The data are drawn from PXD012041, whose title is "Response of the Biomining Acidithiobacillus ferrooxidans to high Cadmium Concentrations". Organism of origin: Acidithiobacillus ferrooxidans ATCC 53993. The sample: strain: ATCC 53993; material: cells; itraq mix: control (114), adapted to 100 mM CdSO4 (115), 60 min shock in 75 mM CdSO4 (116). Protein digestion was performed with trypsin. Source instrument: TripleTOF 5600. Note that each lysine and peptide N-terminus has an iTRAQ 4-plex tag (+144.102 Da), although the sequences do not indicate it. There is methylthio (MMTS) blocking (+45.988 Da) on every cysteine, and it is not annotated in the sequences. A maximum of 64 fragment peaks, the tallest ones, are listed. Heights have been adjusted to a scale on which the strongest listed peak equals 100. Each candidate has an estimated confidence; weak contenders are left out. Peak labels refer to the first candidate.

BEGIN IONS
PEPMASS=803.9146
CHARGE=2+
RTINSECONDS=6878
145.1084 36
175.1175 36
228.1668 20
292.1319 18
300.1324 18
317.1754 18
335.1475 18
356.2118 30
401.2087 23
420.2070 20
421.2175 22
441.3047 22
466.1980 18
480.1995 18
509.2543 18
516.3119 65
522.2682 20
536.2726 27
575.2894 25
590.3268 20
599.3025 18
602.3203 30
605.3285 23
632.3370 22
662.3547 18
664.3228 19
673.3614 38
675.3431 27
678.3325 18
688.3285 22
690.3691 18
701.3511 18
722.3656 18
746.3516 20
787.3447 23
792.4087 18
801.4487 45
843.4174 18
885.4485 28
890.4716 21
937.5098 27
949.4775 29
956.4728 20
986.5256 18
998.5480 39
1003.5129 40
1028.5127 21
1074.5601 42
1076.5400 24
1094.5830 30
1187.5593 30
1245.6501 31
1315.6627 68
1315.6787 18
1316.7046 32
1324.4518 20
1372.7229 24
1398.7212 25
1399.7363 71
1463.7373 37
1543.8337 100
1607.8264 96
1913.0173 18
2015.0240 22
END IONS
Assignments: 175.1175 -> y1+ | 516.3119 -> y4+ | 801.4487 -> y7+ | 1003.5129 -> y9+ | 1074.5601 -> y10+ | 1315.6787 -> y13+ | 420.2070 -> b3+ | 145.1084 -> intact tag
Sequences that fit:
- M[Oxidation]AGLASDGLDLLDR	fairly confident, 90%
Formula: C64[13C]3H115N18[15N]O24S | Precursor error: -0.5 ppm | Explained intensity: 17% | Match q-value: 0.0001 | Protein's organism: Acidithiobacillus ferrooxidans | Measured neutral mass: 1605.815 Da | Residues the ladder does not order: A2-G3, S6-D7, G8-D10, L11-D13